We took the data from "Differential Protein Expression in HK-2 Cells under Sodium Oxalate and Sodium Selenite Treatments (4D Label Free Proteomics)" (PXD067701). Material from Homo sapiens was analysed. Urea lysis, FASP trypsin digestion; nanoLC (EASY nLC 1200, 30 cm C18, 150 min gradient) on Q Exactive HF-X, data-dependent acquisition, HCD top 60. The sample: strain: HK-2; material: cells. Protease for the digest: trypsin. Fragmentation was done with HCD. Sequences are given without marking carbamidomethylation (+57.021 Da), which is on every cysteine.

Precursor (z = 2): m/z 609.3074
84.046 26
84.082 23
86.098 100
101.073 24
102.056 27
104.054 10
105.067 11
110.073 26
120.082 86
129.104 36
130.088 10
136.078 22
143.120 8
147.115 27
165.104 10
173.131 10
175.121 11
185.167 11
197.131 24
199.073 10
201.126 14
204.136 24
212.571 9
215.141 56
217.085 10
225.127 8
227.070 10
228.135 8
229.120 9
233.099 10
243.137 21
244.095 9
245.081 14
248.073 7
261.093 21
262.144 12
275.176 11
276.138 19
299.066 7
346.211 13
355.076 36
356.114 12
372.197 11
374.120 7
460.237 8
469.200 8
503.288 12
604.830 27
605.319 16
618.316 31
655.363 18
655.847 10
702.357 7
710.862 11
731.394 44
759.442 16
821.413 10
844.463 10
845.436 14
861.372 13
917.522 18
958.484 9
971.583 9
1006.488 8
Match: EDELLDLQDK
Conf.: 0.99
Chemical formula: C51H84N12O22
Calculated mass: 1216.5823 Da
Cleavages seen: 7 of 9
From protein: Leucine zipper protein 1 (LUZP1, Q86V48)
Taxon: Homo sapiens
Precursor neutral mass: 1216.600 Da
Termini: one end was not made by the enzyme
Order taken from the database: E1-D2, L7-Q8
Peak identities: 84.046: E-H2O immonium, 84.082: K-NH3 immonium, 86.098: L/I immonium, 101.073: Q immonium, 102.056: a1, 129.104: y1-H2O, 130.088: y1-NH3, 147.115: y1, 217.085: a2, 227.070: b2-H2O, 245.081: b2, 262.144: y2, 356.114: b3-H2O, 372.197: y3-H2O, 374.120: b3, 469.200: b4-H2O, 503.288: y4, 618.316: y5, 731.394: y6, 844.463: y7